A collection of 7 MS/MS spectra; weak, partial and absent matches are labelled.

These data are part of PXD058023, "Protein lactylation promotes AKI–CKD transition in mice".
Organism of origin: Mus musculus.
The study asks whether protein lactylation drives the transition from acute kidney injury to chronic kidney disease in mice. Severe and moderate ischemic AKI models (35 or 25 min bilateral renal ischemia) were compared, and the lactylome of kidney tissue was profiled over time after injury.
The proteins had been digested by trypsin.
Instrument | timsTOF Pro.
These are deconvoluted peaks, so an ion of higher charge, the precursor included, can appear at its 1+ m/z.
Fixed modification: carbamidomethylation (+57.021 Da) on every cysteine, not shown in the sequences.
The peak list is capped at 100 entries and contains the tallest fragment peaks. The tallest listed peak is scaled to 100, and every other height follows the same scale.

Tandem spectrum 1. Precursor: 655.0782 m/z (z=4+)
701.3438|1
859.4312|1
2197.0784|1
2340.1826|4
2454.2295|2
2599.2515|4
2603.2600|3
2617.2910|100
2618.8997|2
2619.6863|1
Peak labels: {"701.3438": "y(7)", "2340.1826": "y(21)", "2454.2295": "y(22) +N", "859.4312": "b(14)++", "2617.2910": "prec"}
Possible peptides:
- YNAEKPK(hib)NAIHTYTQAGSHMAAK - 20%
- YNAEK(hib)PKNAIHTYTQAGSHMAAK - 15%
- another sequence or form - 65%
The doubt is over which residue is modified.

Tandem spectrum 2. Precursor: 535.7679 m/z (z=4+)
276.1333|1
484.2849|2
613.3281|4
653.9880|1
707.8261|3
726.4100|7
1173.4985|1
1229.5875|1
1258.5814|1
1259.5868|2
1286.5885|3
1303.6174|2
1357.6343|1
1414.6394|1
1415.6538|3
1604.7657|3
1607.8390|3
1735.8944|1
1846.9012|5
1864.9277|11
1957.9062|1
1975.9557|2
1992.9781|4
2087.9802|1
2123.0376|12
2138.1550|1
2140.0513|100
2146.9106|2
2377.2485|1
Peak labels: {"484.2849": "y(4)", "613.3281": "y(5) +E", "726.4100": "y(6) +L", "1735.8944": "y(13)", "1864.9277": "y(14) +E", "1992.9781": "y(15) +Q", "276.1333": "b(2) +FQ", "1173.4985": "b(8)", "1286.5885": "b(9) +I", "1414.6394": "b(10) +Q", "707.8261": "b(10)++", "1846.9012": "y(14)-H2O", "1975.9557": "b(15)-H2O", "1258.5814": "a(9)", "2140.0513": "prec", "1259.5868": "a(9) M+1"}
Possible peptides:
- FQEK(hib)QEHCIQLESHLK - 80%
- another sequence or form - 20%

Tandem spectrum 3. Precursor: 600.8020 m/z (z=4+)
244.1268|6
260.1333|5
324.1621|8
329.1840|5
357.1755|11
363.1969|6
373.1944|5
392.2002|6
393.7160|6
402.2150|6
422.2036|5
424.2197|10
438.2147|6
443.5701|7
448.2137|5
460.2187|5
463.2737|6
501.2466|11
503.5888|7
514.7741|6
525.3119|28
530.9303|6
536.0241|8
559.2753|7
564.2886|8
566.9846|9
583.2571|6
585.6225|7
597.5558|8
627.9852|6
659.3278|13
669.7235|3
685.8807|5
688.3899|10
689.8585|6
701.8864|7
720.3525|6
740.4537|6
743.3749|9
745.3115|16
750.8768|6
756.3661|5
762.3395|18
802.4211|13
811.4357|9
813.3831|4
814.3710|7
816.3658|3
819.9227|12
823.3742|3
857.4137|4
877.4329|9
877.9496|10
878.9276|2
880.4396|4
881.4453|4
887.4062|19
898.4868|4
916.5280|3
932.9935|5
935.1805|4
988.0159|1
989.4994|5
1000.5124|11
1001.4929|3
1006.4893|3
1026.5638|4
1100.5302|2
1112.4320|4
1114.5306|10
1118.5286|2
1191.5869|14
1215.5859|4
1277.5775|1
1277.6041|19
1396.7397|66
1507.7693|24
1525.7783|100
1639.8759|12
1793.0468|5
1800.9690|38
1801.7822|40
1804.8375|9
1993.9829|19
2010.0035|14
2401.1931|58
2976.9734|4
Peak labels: {"811.4357": "y(7)", "1396.7397": "y(11)", "1525.7783": "y(12) +E", "819.9227": "y(13)++ +L", "877.4329": "y(14)++ +D", "627.9852": "y(15)+++ +Q", "2010.0035": "y(16) +Q", "743.3749": "y(18)+++ +AF", "244.1268": "b(3) +TAA", "762.3395": "b(7)", "880.4396": "b(15)++", "689.8585": "y(11)-H2O++", "1507.7693": "y(12)-H2O", "373.1944": "b(4)-H2O", "501.2466": "b(5)-H2O", "745.3115": "b(7)-NH3", "857.4137": "b(8)-H2O", "357.1755": "internal QDL"}
Possible peptides:
- TAAFQQDLEAK(hib)YHAVISEHR - 85%
- another sequence or form - 15%

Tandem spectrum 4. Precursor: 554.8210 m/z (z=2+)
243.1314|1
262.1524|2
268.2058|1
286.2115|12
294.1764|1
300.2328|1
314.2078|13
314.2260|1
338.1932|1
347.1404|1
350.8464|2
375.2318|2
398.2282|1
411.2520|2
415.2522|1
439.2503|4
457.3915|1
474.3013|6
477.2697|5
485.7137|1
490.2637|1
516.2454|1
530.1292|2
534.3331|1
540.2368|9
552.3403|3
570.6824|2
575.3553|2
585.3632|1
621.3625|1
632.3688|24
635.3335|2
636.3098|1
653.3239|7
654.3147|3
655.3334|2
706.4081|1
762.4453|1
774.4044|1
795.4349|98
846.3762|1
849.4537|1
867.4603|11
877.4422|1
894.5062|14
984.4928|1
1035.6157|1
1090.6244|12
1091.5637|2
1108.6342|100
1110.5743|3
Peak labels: {"262.1524": "y(2) +SR", "375.2318": "y(3) +L", "474.3013": "y(4) +V", "575.3553": "y(5) +T", "632.3688": "y(6) +G", "795.4349": "y(7) +Y", "398.2282": "y(7)++", "894.5062": "y(8) +V", "314.2078": "b(2) +K(hib)V", "477.2697": "b(3) +Y", "635.3335": "b(5) +GT", "439.2503": "y(8)-NH3++", "415.2522": "b(7)-H2O++", "286.2115": "a(2)", "1108.6342": "prec"}
Possible peptides:
- K(hib)VYGTVLSR - 90%

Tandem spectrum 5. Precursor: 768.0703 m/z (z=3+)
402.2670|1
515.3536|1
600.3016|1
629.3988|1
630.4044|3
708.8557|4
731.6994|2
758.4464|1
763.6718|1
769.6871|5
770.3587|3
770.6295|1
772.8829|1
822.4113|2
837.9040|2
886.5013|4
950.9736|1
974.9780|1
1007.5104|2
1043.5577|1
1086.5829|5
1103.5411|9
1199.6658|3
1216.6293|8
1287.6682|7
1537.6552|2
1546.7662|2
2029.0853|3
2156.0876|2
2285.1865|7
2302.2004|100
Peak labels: {"402.2670": "y(4)", "515.3536": "y(5) +I", "629.3988": "y(6) +N", "758.4464": "y(7) +E", "886.5013": "y(8) +Q", "1086.5829": "y(10) +AE", "1199.6658": "y(11) +L", "1103.5411": "b(8)", "1216.6293": "b(9) +L", "1287.6682": "b(10) +A", "708.8557": "b(11)++ +E", "772.8829": "b(12)++ +Q", "950.9736": "b(15)++ +ENI", "1007.5104": "b(16)++ +I", "2156.0876": "b(18) +AA", "600.3016": "b(9)-NH3++", "2302.2004": "prec"}
Possible peptides:
- M(ox)KDEQK(hib)QLLAEQENIIAAK - 50%
- M(ox)K(hib)DEQKQLLAEQENIIAAK - 35%
- another sequence or form - 15%
The doubt is over which residue is modified.

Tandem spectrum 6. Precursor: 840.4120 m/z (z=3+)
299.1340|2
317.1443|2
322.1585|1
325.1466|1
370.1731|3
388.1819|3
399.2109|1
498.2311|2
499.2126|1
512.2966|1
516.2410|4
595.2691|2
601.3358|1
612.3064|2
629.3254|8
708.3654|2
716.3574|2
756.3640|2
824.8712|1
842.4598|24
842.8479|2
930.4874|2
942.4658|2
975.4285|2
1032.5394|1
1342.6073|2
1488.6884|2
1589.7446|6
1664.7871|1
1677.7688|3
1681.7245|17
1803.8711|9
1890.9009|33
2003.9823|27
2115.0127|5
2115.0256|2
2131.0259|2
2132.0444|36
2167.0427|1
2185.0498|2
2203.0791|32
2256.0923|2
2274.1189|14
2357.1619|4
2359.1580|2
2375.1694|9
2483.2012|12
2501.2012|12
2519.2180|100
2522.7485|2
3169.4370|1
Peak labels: {"399.2109": "y(3) +HSR", "512.2966": "y(4) +I", "756.3640": "y(6) +ED", "942.4658": "y(8) +SV", "1488.6884": "y(12)", "1589.7446": "y(13) +T", "1803.8711": "y(14) +K(hib)", "1890.9009": "y(15) +S", "2003.9823": "y(16) +L", "2132.0444": "y(17) +Q", "2203.0791": "y(18) +A", "2274.1189": "y(19) +A", "2375.1694": "y(20) +T", "317.1443": "b(4)", "388.1819": "b(5) +A", "516.2410": "b(6) +Q", "629.3254": "b(7) +L", "716.3574": "b(8) +S", "930.4874": "b(9) +K(hib)", "1664.7871": "b(15)", "2115.0127": "y(17)-NH3", "2256.0923": "y(19)-H2O", "2357.1619": "y(20)-H2O", "299.1340": "b(4)-H2O", "370.1731": "b(5)-H2O", "498.2311": "b(6)-H2O", "499.2126": "b(6)-NH3", "2519.2180": "prec"}
Possible peptides:
- GSTAAQLSK(hib)TFHFDSVEDIHSR - 90%

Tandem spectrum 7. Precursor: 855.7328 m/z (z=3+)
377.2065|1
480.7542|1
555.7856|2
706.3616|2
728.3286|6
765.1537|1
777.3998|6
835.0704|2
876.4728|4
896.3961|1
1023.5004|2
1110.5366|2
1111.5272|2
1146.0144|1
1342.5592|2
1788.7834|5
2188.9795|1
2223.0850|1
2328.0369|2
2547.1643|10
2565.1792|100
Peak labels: {"377.2065": "y(3) +TEK", "706.3616": "y(5) +DK(hib)", "777.3998": "y(6) +A", "876.4728": "y(7) +V", "1023.5004": "y(8) +M(ox)", "1110.5366": "y(9) +S", "1342.5592": "b(11)", "728.3286": "b(12)++ +L", "1788.7834": "b(15) +SM(ox)V", "2188.9795": "b(18) +ADK(hib)", "2565.1792": "prec"}
Possible peptides:
- VHTVRDEECSELSM(ox)VADK(hib)TEK - 40%
- another sequence or form - 60%